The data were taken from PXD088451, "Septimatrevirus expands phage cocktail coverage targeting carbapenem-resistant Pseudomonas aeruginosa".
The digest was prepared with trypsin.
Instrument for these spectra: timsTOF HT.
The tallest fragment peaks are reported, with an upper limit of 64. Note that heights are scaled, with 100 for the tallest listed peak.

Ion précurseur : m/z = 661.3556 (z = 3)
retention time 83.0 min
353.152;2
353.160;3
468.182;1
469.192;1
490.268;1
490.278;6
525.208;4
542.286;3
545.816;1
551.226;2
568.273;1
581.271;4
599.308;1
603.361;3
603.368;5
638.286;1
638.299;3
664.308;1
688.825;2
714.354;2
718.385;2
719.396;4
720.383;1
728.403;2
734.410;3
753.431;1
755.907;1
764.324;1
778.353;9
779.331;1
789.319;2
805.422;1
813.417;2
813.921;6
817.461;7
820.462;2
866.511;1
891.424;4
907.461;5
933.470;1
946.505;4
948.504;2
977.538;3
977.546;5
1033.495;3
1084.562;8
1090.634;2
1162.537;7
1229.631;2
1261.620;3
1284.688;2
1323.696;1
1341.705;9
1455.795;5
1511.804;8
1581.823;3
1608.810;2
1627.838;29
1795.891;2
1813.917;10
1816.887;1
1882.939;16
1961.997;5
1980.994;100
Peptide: VGPALNLSPQLINLM[+15.9949]NDR picked at isotope +1 [favoured]
Measured neutral mass: 1981.045 Da (M+1 peak)
Annotated peaks: 778.353: y_6; 891.424: y_7; 977.538: b_10; 734.410: b_8-H2O; 1090.634: b_11; 714.354: y_6-CH4SO; 1229.631: y_10; 551.226: y_4; 664.308: y_5